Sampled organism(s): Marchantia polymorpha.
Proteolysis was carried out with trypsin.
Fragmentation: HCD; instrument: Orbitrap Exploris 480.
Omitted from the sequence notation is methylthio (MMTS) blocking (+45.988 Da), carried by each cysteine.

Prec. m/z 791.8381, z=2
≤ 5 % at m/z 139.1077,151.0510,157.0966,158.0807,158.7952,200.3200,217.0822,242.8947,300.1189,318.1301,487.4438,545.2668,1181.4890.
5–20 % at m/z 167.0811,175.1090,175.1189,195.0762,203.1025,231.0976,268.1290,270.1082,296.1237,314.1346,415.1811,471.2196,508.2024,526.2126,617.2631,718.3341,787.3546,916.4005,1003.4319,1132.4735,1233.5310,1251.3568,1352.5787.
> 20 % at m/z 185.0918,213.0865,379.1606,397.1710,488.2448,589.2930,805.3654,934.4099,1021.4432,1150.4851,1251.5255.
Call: ETTTESESETPSER
Assignment confidence: confident
Modified residues: none
Formula: C61H99N17O32
Explained intensity: 80%
Backbone bonds with an ion: 10 of 13
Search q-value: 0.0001
Annotation: [(175.12, "y1"), (488.24, "y4"), (589.29, "y5"), (718.33, "y6"), (805.37, "y7"), (934.41, "y8"), (1021.44, "y9"), (1150.49, "y10"), (1251.53, "y11"), (1352.58, "y12"), (231.10, "b2"), (471.22, "y4-NH3"), (787.35, "y7-H2O"), (916.40, "y8-H2O"), (1003.43, "y9-H2O"), (1132.47, "y10-H2O"), (1233.53, "y11-H2O"), (617.26, "y11-H2O++"), (213.09, "b2-H2O"), (314.13, "b3-H2O"), (415.18, "b4-H2O"), (203.10, "a2"), (157.10, "internal PS-CO"), (167.08, "internal PS-H2O"), (185.09, "internal PS"), (217.08, "internal ES"), (300.12, "internal TES-H2O"), (318.13, "internal TES")]